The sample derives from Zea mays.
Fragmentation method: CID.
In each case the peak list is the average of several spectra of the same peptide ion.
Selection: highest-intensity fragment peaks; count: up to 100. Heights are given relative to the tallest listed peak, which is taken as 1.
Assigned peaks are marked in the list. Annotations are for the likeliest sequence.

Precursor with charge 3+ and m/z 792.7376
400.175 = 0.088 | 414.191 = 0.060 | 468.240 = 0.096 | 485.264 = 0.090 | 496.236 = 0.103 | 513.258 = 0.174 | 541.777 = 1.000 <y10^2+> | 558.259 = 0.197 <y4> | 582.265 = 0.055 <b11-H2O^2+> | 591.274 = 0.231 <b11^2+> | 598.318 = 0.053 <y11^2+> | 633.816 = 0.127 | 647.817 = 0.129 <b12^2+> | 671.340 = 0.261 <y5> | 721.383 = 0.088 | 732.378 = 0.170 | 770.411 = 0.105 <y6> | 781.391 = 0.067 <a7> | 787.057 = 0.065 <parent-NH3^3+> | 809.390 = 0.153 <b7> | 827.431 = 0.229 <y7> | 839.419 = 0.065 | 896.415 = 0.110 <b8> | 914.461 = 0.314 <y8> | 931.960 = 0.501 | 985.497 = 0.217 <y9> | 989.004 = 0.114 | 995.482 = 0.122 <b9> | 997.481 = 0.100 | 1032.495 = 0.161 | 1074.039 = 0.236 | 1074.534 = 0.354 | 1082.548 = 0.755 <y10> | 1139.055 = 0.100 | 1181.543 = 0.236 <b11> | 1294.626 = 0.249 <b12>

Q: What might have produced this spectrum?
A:
#1 TGDIWHVSVEGLPASGVLYGYR (0.99)

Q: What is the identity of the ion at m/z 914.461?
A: The peak at m/z 914.461 is y8: the last 8 residues (SGVLYGYR), charge 1+.